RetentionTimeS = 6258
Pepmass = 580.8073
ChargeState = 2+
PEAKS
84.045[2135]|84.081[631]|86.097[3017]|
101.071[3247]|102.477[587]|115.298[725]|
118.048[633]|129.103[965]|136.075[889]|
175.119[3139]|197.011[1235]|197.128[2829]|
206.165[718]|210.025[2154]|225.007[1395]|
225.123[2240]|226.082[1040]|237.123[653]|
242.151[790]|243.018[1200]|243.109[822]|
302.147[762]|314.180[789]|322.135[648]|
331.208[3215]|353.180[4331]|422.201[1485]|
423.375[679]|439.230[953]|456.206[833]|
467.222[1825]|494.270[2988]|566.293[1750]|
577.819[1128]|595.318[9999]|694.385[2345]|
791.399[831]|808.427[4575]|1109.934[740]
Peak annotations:
175.119  y(1) +R
331.208  y(3) +GV
494.270  y(4) +Y
595.318  y(5) +T
694.385  y(6) +V
808.427  y(7) +N
225.123  b(2) +(-17.03)-QL
353.180  b(3) +Q
467.222  b(4) +N
566.293  b(5) +V
314.180  y(3)-NH3
791.399  y(7)-NH3
84.045  a(1)
197.128  a(2)
439.230  a(4)
242.151  int. LQ
243.109  int. QN
86.097  immonium L/I
101.071  immonium Q
136.075  immonium Y
Hits:
* (-17.03)-QLQNVTYGVR - 0.99
Modifications: cyclisation to pyroglutamate on the N-terminus; Calculated monoisotopic mass: 1159.5986 Da; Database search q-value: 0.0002; Neutral mass: 1159.600 Da

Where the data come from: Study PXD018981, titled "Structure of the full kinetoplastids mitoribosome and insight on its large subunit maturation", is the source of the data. Organisms in this study: Leishmania tarentolae and Trypanosoma cruzi cruzi. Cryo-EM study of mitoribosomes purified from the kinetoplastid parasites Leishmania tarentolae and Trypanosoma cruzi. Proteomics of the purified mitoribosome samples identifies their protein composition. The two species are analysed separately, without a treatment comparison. The sample was digested using trypsin. For these measurements the instrument was Q Exactive.